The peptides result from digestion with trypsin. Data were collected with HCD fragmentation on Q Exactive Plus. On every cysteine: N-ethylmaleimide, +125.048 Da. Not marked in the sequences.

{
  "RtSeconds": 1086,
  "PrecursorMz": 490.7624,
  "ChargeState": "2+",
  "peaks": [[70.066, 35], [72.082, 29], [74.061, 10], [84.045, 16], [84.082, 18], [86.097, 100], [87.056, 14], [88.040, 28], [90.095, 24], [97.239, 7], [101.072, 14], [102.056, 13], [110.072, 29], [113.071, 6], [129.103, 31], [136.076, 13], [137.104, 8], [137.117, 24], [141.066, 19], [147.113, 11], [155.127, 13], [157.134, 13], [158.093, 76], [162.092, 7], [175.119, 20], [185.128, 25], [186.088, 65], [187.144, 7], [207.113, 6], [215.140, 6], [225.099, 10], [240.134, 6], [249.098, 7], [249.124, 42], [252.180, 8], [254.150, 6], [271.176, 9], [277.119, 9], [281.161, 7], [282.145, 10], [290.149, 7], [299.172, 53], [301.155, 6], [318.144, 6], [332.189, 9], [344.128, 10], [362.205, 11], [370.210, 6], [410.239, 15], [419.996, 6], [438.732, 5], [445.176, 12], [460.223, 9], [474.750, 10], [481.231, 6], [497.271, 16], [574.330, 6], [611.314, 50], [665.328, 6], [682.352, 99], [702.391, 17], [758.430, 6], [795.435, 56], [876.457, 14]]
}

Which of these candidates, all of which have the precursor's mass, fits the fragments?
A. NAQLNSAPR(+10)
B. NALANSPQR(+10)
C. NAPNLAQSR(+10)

Which one? B, NALANSPQR(+10). A count of matched b and y ions gives 3 for A, 9 for B and 3 for C.

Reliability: 0.99
Peak assignments:
ion	m/z
immonium P	70.066
immonium Q-17	84.045
immonium L/I	86.097
a1	87.056
immonium Q	101.072
a2	158.093
y1	185.128
b2	186.088
y4-18^2	240.134
a3	271.176
b3-18	281.161
b3-17	282.145
b3	299.172
b4	370.210
y3	410.239
y4	497.271
y5	611.314
y6-17	665.328
y6	682.352
y7	795.435